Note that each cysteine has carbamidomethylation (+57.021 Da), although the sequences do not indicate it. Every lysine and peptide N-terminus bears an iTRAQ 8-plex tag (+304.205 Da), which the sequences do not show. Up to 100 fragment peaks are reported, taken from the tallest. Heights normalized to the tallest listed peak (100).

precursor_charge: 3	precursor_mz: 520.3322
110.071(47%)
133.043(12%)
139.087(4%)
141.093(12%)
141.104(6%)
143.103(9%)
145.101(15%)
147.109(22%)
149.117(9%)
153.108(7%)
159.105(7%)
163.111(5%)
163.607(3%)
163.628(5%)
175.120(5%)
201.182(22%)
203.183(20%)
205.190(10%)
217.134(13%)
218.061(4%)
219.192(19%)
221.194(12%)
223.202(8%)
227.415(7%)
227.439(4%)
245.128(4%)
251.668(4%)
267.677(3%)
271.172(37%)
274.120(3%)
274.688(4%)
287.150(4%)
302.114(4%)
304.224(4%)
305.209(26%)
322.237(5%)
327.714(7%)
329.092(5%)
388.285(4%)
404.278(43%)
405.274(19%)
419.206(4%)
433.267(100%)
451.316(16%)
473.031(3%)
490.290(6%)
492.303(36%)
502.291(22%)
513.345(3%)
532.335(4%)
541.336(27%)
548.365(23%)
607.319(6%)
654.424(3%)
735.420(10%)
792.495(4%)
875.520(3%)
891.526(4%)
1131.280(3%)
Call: VHILPFPK
Confidence: strong, 95%
Modified residues: only the fixed ones; Monoisotopic mass: 1557.9856 Da; Mass error: -7.0 ppm; Backbone bonds with an ion: 6 of 7; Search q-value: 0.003; Order taken from the database: P5-F6
Fragment matches:
mz,ion
110.071,Imm-H
271.172,b(2)²⁺
274.688,y(2)²⁺
305.209,intact tag
327.714,b(3)²⁺
404.278,b(1)
451.316,y(1)
513.345,a(2)
541.336,b(2)
548.365,y(2)
654.424,b(3)
792.495,y(4)

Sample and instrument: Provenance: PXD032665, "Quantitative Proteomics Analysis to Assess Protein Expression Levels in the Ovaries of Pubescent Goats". Origin (species): Capra hircus. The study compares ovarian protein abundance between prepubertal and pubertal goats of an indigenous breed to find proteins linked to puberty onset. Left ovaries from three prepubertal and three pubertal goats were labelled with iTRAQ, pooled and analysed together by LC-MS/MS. The sample: strain: Anhui white goat; material: ovary; itraq mix: prepubertal and pubertal ovaries. The peptides come from proteins digested with trypsin. Instrument | Q Exactive HF.